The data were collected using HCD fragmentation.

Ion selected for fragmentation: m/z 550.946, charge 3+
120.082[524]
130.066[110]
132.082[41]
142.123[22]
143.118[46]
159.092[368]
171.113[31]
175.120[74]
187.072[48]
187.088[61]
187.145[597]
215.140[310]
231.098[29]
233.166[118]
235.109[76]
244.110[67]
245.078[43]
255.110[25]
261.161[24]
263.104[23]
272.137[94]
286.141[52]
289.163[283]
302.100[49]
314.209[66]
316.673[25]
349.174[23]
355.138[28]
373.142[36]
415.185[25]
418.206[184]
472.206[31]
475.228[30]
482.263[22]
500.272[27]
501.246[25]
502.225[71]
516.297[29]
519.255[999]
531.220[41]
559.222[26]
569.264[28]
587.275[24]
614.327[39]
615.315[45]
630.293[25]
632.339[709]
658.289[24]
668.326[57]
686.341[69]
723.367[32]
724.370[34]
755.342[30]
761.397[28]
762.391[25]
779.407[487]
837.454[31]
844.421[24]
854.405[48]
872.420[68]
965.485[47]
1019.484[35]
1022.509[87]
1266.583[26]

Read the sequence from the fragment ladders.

The precursor ion at m/z 550.946 carries charge 3+, so its neutral mass is 1649.816 Da.

Here is the y series, read from the C-terminus and starting from water plus a proton (19.018):
y1 175.120: +156.102 = R
y2 289.163: +114.043 = N
y3 418.206: +129.043 = E
y4 519.255: +101.049 = T
y5 632.339: +113.084 = L/I
y6 779.407: +147.068 = F
y7 965.485: +186.078 = W
y8 1022.509: +57.024 = G
y10 1266.583: +244.074 = maybe D + E, or M(+15.99) + P; order not shown
Subtracting the last y ion from MH+: 384.24 = a gap, not read here

b ions, from the N-terminus, starting at a proton (1.007):
b2 215.140: +214.133 = maybe L/I + T; order not shown
b3 314.209: +99.069 = V
b? 500.272: +186.063 = maybe W, or A + D, or E + G; order not shown
b? 686.341: +186.069 = maybe W, or A + D, or E + G; order not shown
b? 872.420: +186.079 = W
b? 1019.484: +147.064 = F

Joining the ladders at b 314.209 and y 1266.583: 71.04 = A
Joining the ladders at b 500.272 and y 1266.583: 115.02 = D
Joining the ladders at b 500.272 and y 1022.509: 129.05 = E

From these steps alone: <214.133>VADEGWFLTENR. Leu and Ile weigh the same, so both are written L.

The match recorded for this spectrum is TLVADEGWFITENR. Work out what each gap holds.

214.133 = TL (calculated 214.132)
Peptide mass: 1649.805 Da (calculated).

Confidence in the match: 0.99
Fragment annotation: 120.082 = imm(F) | 143.118 = internal VA-CO | 159.092 = imm(W) | 171.113 = internal VA | 175.120 = y1 | 187.072 = internal AD | 187.145 = a2 | 215.140 = b2 | 231.098 = internal TE | 233.166 = internal FI-CO | 244.110 = internal GW | 245.078 = internal DE | 261.161 = internal FI | 272.137 = y2-NH3 | 286.141 = internal VAD | 289.163 = y2 | 302.100 = internal DEG | 314.209 = b3 | 316.673 = y5²⁺ | 415.185 = internal VADE | 418.206 = y3 | 482.263 = b5-H2O | 500.272 = b5 | 501.246 = y4-H2O | 502.225 = y4-NH3 | 519.255 = y4 | 614.327 = y5-H2O | 615.315 = y5-NH3 | 632.339 = y5 | 668.326 = b7-H2O | 686.341 = b7 | 761.397 = y6-H2O | 779.407 = y6 | 844.421 = a8 | 854.405 = b8-H2O | 872.420 = b8 | 965.485 = y7 | 1019.484 = b9 | 1022.509 = y8 | 1266.583 = y10